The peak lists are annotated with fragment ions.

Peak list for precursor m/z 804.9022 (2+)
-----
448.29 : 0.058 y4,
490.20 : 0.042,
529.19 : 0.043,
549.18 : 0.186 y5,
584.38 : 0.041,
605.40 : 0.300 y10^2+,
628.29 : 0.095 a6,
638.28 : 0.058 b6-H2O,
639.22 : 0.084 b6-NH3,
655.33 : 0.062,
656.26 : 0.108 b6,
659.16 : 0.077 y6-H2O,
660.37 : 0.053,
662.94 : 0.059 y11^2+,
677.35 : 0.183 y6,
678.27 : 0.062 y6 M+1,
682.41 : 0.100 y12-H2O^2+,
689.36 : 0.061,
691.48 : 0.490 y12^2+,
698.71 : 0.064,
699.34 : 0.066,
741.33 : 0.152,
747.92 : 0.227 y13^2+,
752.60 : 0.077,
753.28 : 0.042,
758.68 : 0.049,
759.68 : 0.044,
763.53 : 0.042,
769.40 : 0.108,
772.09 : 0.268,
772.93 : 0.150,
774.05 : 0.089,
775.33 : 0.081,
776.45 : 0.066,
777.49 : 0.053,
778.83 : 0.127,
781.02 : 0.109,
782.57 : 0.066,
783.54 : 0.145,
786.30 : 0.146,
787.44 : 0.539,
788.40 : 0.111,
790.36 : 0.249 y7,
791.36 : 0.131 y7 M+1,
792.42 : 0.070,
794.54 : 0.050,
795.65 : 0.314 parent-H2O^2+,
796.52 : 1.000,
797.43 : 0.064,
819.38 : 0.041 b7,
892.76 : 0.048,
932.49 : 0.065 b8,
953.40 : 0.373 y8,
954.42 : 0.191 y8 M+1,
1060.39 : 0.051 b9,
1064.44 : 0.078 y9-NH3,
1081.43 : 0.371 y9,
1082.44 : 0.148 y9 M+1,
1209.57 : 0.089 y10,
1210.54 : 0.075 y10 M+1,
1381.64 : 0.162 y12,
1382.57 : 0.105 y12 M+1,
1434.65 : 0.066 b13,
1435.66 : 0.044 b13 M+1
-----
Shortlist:
  NIGDKQYLQTTGDR	99%
Modified residues: none
Elemental formula: C67H109N21O25
Precursor error: -0.3 ppm
Share of listed intensity explained: 53%
Backbone bonds with an ion: 11 of 13

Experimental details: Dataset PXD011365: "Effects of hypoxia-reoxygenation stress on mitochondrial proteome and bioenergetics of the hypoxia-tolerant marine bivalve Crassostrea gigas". The sample is from Magallana gigas. Conditions of this sample: material: gill mitochondria; extract: phosphoprotein-enriched mitochondrial proteins. Digestion of the proteins employed trypsin. MS2 resolution: low (0.5 m/z tolerance).